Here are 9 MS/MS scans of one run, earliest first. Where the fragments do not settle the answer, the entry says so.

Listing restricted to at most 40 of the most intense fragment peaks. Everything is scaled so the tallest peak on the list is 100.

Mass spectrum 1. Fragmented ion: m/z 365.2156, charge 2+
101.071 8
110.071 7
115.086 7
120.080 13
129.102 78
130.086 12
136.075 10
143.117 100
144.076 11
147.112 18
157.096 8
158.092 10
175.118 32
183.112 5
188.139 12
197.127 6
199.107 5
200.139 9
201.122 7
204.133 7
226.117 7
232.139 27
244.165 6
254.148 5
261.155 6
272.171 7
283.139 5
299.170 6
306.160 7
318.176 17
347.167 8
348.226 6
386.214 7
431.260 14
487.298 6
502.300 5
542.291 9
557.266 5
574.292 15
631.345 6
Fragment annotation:
| m/z | ion |
|---|---|
| 147.112 | y1 +K |
| 204.133 | y2 +G |
| 318.176 | y3 +N |
| 431.260 | y4 +I |
| 502.300 | y5 +A |
| 157.096 | b1 +[Carbamidomethyl]-V |
| 299.170 | b3 +AA |
| 130.086 | y1-17 |
| 129.102 | a1 |
| 200.139 | a2 |
Likeliest peptide: [Carbamidomethyl]-VAAINGK
Match probability: 45%
Could also be: [Carbamidomethyl]-VAALNGK (45%)
The I/L forms fit the peaks equally well.

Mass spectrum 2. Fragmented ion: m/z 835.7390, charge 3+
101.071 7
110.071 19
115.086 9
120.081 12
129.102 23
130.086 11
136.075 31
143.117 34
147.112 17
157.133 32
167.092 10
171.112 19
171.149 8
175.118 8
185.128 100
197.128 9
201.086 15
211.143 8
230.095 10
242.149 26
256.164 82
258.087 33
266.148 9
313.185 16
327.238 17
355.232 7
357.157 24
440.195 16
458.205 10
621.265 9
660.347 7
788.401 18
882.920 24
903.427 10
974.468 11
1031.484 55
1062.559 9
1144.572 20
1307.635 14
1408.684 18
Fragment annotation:
| m/z | ion |
|---|---|
| 147.112 | y1 +K |
| 660.347 | y5 |
| 788.401 | y7 +GA |
| 903.427 | y8 +D |
| 974.468 | y9 +A |
| 1031.484 | y10 +G |
| 1144.572 | y11 +I |
| 1307.635 | y12 +Y |
| 1408.684 | y13 +T |
| 882.920 | y16^2 +PC[Carbamidomethyl]V |
| 185.128 | b2 +IA |
| 256.164 | b3 +A |
| 355.232 | b4 +V |
| 129.102 | y1-18 |
| 130.086 | y1-17 |
| 157.133 | a2 |
| 327.238 | a4 |
| 143.117 | internal-AV-28 |
| 171.112 | internal-AV |
| 201.086 | internal-AE |
| 230.095 | internal-PC[Carbamidomethyl]-28 |
| 242.149 | internal-AAV |
| 258.087 | internal-PC[Carbamidomethyl] |
| 313.185 | internal-AAVA |
| 357.157 | internal-PC[Carbamidomethyl]V |
| 458.205 | internal-PC[Carbamidomethyl]VT |
| 621.265 | internal-PC[Carbamidomethyl]VTY |
| 110.071 | imm. H |
| 136.075 | imm. Y |
Likeliest peptide: IAAVAEGEPC[Carbamidomethyl]VTYIGADGAGH[Carbamidomethyl]YVK
Match probability: 70%

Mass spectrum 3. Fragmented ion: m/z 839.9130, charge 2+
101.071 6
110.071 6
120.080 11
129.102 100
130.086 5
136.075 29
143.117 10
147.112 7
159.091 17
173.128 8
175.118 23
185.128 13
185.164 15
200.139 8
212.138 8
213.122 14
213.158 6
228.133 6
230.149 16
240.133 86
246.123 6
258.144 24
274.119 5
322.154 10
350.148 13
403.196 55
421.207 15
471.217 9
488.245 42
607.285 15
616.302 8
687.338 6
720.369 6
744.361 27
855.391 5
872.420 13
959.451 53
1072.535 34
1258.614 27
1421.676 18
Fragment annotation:
| m/z | ion |
|---|---|
| 175.118 | y1 +R |
| 488.245 | y4 +PSE |
| 616.302 | y5 +Q |
| 687.338 | y6 +A |
| 744.361 | y7 +G |
| 872.420 | y8 +Q |
| 959.451 | y9 +S |
| 1072.535 | y10 +L |
| 1258.614 | y11 +W |
| 1421.676 | y12 +Y |
| 258.144 | b2 +[Carbamidomethyl]-VT |
| 421.207 | b3 +Y |
| 607.285 | b4 +W |
| 720.369 | b5 +L |
| 471.217 | y4-17 |
| 855.391 | y8-17 |
| 240.133 | b2-18 |
| 403.196 | b3-18 |
| 129.102 | a1 |
| 230.149 | a2 |
| 322.154 | internal-YW-28 |
| 350.148 | internal-YW |
| 101.071 | imm. Q |
| 136.075 | imm. Y |
| 159.091 | imm. W |
Likeliest peptide: [Carbamidomethyl]-VTYWLSQGAQPSER
Match probability: 70%

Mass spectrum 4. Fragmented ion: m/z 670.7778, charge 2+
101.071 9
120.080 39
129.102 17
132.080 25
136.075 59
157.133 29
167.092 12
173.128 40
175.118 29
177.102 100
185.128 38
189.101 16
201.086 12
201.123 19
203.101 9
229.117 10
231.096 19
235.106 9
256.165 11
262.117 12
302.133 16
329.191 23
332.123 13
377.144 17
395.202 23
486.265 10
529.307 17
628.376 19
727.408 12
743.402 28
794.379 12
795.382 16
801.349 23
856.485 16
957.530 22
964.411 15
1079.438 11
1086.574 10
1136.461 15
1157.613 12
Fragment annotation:
| m/z | ion |
|---|---|
| 175.118 | y1 +R |
| 395.202 | y3 +YG |
| 801.349 | y7 |
| 964.411 | y8 +Y |
| 1079.438 | y9 +D |
| 1136.461 | y10 +G |
| 262.117 | b2 +[Carbamidomethyl]-FG |
| 377.144 | b3 +D |
| 177.102 | a1 |
| 235.106 | internal-SF |
| 120.080 | imm. F |
| 136.075 | imm. Y |
Likeliest peptide: [Carbamidomethyl]-FGDYGSFDYGR
Match probability: 85%

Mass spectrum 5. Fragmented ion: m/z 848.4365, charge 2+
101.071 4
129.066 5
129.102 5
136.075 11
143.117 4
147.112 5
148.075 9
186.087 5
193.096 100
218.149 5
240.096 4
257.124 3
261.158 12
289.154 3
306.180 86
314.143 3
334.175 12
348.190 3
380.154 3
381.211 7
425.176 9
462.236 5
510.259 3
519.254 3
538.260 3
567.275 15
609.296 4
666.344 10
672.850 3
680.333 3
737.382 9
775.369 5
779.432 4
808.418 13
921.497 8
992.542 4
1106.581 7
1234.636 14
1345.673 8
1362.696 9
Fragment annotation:
| m/z | ion |
|---|---|
| 147.112 | y1 +K |
| 218.149 | y2 +A |
| 381.211 | y3 +Y |
| 510.259 | y4 +E |
| 567.275 | y5 +G |
| 666.344 | y6 +V |
| 737.382 | y7 +A |
| 808.418 | y8 +A |
| 921.497 | y9 +L |
| 992.542 | y10 +A |
| 1106.581 | y11 +N |
| 1234.636 | y13 +GA |
| 1362.696 | y14 +Q |
| 334.175 | b2 +[Carbamidomethyl]-YI |
| 462.236 | b3 +Q |
| 519.254 | b4 +G |
| 775.369 | b7 +ANA |
| 129.102 | y1-18 |
| 1345.673 | y14-17 |
| 672.850 | y14-18^2 |
| 193.096 | a1 |
| 306.180 | a2 |
| 129.066 | internal-GA |
| 186.087 | internal-QG |
| 257.124 | internal-QGA |
| 314.143 | internal-GANA |
| 101.071 | imm. Q |
| 136.075 | imm. Y |
Likeliest peptide: [Carbamidomethyl]-YIQGANALAAVGEYAK
Match probability: 70%

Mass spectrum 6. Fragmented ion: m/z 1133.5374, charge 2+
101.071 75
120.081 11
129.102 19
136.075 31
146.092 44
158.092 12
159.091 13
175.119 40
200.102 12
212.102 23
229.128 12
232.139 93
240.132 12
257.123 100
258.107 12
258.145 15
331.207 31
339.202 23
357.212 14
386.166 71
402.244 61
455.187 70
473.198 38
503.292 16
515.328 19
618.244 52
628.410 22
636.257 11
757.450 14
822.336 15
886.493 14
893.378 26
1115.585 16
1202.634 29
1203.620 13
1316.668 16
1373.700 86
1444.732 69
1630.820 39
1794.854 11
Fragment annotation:
| m/z | ion |
|---|---|
| 175.119 | y1 +R |
| 232.139 | y2 +G |
| 331.207 | y3 +V |
| 402.244 | y4 +A |
| 515.328 | y5 +L |
| 628.410 | y6 +L |
| 757.450 | y7 +E |
| 886.493 | y8 +E |
| 1115.585 | y10 +TQ |
| 1202.634 | y11 +S |
| 1316.668 | y12 +N |
| 1373.700 | y13 +G |
| 1444.732 | y14 +A |
| 1630.820 | y15 +W |
| 257.123 | b2 +[Carbamidomethyl]-AQ |
| 386.166 | b3 +E |
| 473.198 | b4 +S |
| 636.257 | b5 +Y |
| 822.336 | b6 +W |
| 893.378 | b7 +A |
| 158.092 | y1-17 |
| 455.187 | b4-18 |
| 618.244 | b5-18 |
| 101.071 | a1 |
| 229.128 | a2 |
| 258.107 | internal-QE |
| 136.075 | imm. Y |
| 159.091 | imm. W |
Likeliest peptide: [Carbamidomethyl]-AQESYWAGNSTQEELLAVGR
Match probability: 75%

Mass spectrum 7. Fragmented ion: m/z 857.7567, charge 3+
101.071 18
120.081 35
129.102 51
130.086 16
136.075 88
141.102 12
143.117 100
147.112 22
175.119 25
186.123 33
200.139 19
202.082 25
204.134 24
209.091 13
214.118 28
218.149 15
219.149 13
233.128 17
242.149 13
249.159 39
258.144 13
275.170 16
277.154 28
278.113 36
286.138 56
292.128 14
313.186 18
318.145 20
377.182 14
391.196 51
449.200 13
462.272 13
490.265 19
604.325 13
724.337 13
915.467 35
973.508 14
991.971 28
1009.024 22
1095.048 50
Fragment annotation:
| m/z | ion |
|---|---|
| 147.112 | y1 +K |
| 218.149 | y2 +A |
| 991.971 | y17^2 |
| 277.154 | b2 +LY |
| 391.196 | b3 +N |
| 490.265 | b4 +V |
| 129.102 | y1-18 |
| 130.086 | y1-17 |
| 200.139 | y2-18 |
| 249.159 | a2 |
| 462.272 | a4 |
| 286.138 | internal-GID |
| 313.186 | internal-NVV |
| 318.145 | internal-PYG |
| 377.182 | internal-YNV |
| 449.200 | internal-ID[Carbamidomethyl]Y |
| 101.071 | imm. Q |
| 136.075 | imm. Y |
Likeliest peptide: LYNVVPYGIDDKGQID[Carbamidomethyl]YDDLAK
Match probability: 10%
Could also be: LYNVVPYGID[Carbamidomethyl]DKGQIDYDDLAK (10%); LYNVVPYGIDD[Carbamidomethyl]KGQIDYDDLAK (10%); LYNVVPYGIDDK[Carbamidomethyl]GQIDYDDLAK (10%)
These differ only in where the modification sits.

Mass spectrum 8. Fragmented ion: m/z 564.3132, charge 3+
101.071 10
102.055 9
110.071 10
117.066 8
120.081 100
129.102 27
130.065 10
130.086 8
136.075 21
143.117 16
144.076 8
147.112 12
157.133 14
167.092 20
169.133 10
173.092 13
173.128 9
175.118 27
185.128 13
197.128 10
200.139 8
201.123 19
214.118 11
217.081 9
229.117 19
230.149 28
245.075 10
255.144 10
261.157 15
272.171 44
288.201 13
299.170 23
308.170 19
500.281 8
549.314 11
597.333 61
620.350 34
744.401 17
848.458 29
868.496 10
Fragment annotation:
| m/z | ion |
|---|---|
| 175.118 | y1 +R |
| 272.171 | y2 +P |
| 500.281 | y4 +VE |
| 597.333 | y5 +P |
| 299.170 | y5^2 |
| 744.401 | y6 +F |
| 308.170 | b2 +[Carbamidomethyl]-HL |
| 549.314 | b5 +IGA |
| 620.350 | b6 +A |
| 848.458 | b8 +ID |
| 255.144 | y2-17 |
| 167.092 | a1 |
| 157.133 | internal-AI-28 |
| 169.133 | internal-PV-28 |
| 185.128 | internal-AI |
| 197.128 | internal-PV |
| 201.123 | internal-ID-28 |
| 229.117 | internal-ID |
| 102.055 | imm. E |
| 110.071 | imm. H |
| 120.081 | imm. F |
Likeliest peptide: [Carbamidomethyl]-HLIGAAIDVFPVEPR
Match probability: 45%
Could also be: H[Carbamidomethyl]LIGAAIDVFPVEPR (30%)
These differ only in where the modification sits.

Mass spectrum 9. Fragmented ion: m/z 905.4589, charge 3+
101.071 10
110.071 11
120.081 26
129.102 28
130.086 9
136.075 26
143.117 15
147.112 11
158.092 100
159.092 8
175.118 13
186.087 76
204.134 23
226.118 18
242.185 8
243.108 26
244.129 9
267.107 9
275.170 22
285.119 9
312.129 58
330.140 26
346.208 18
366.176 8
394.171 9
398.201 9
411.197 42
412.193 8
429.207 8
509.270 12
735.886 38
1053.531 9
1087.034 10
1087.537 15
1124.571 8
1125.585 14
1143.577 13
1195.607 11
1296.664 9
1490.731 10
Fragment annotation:
| m/z | ion |
|---|---|
| 147.112 | y1 +K |
| 204.134 | y2 +G |
| 275.170 | y3 +A |
| 346.208 | y4 +A |
| 509.270 | y5 +Y |
| 1053.531 | y11 |
| 1124.571 | y12 +A |
| 1195.607 | y13 +A |
| 1296.664 | y14 +T |
| 1490.731 | y16 +GH |
| 1087.034 | y22^2 |
| 1143.577 | y23^2 +I |
| 186.087 | b2 +[Carbamidomethyl]-GA |
| 243.108 | b3 +G |
| 330.140 | b4 +S |
| 429.207 | b5 +V |
| 129.102 | y1-18 |
| 130.086 | y1-17 |
| 312.129 | b4-18 |
| 411.197 | b5-18 |
| 158.092 | a2 |
| 226.118 | internal-GSV-18 |
| 244.129 | internal-GSV |
| 398.201 | internal-PGTAA |
| 110.071 | imm. H |
| 120.081 | imm. F |
| 136.075 | imm. Y |
| 1087.537 | y22^2 iso1 |
Likeliest peptide: [Carbamidomethyl]-GAGSVIFTSTFVGHTAAFPGTAAYAAGK
Match probability: 75%

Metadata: The proteins were cleaved with trypsin. Acquisition details: instrument Q Exactive HF, fragmentation HCD.